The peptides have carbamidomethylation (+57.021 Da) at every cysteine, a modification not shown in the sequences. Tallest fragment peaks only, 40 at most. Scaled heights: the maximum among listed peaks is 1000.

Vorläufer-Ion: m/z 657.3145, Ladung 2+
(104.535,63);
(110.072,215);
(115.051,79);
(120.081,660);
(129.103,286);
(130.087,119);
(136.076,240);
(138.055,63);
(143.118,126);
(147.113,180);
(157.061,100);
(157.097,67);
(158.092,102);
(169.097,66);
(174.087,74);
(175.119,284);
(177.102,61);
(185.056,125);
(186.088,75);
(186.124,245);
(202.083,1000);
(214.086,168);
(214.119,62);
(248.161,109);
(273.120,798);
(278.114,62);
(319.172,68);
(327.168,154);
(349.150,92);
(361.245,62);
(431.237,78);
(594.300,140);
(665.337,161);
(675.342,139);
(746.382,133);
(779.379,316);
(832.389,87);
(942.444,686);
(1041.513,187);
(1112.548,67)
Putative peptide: SNAVYNAYNAAR, secure
Modifications: none
Formula: C56H84N18O19
Precursor mass error: -1.2 ppm
Matched intensity: 58%
Bonds covered: 8 of 11
Order taken from the database: S1-N2, N9-A11
Identified fragments: Imm-Y 136.076; y1-NH3+ 158.092; a2+ 174.087; y1+ 175.119; b2-NH3+ 185.056; internal-NA 186.088; b2+ 202.083; b3+ 273.120; internal-YN 278.114; internal-YNA 349.150; y4+ 431.237; y5+ 594.300; y6+ 665.337; y7+ 779.379; y8+ 942.444; y9+ 1041.513; y10+ 1112.548

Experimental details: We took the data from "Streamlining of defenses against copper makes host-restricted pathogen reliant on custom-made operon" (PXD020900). The sample was taken from Bordetella bronchiseptica. Sample conditions: material: cells; medium: Stainer-Scholte medium. Digestion enzyme: trypsin. MS instrument: Q Exactive.